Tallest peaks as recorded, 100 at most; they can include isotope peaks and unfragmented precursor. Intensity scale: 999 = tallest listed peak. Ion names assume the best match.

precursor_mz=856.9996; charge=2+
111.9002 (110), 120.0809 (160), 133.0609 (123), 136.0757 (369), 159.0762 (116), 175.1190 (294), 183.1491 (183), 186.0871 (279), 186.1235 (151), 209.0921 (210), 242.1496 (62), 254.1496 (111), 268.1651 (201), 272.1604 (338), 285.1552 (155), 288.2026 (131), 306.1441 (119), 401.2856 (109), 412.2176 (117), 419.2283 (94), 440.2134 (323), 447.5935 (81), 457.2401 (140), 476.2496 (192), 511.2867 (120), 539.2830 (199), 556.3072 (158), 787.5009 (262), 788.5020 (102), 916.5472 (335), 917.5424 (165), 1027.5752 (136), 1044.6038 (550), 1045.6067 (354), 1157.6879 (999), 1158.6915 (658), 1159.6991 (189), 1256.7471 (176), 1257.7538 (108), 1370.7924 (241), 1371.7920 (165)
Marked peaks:
y1+ +R	175.12
y2+ +L	288.20
y3+ +L	401.29
y7+	787.50
y8+ +E	916.55
y9+ +Q	1044.60
y10+ +L	1157.69
y11+ +V	1256.75
y12+ +N	1370.79
b2+ +TG	159.08
b3+ +L	272.16
b5+ +AN	457.24
b6+ +V	556.31
y9-NH3+	1027.58
b3-H2O+	254.15
b5-NH3+	440.21
b6-NH3+	539.28
AN internal	186.09
LQ internal	242.15
ANV internal	285.16
y7+ M+1	788.50
y8+ M+1	917.54
y9+ M+1	1045.61
y10+ M+1	1158.69
y10+ M+2	1159.70
y11+ M+1	1257.75
y12+ M+1	1371.79
Likeliest peptide: TGLANVLQETTLALLR - very high
Modifications: none | Elemental formula: C75H133N21O24 | Theoretical neutral mass: 1711.9832 Da | Explained intensity: 75% | Bond coverage: 11 of 15 | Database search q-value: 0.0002 | Protein match: DUF1517 domain-containing protein (Synpcc7942_1059, Q31PD0) | Residues: 158-173 | Stretches of unproven order: T1-G2, T10-A13

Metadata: Taxonomy: Synechococcus elongatus PCC 7942 = FACHB-805. Isolated thylakoid membranes digested in-solution with trypsin (Rapigest, ammonium bicarbonate), C18 StageTip desalting; nanoLC-MS/MS on a Q Exactive in data-dependent top-10 mode; label-free quantification in Progenesis QI. Conditions of this sample: strain: PCC 7942; material: isolated thylakoid membranes; genotype: wild type; medium: BG11; treatment: growth light (40 µmol photons m-2 s-1); time: 14 days. Cleavage enzyme: trypsin. Data were collected on Q Exactive.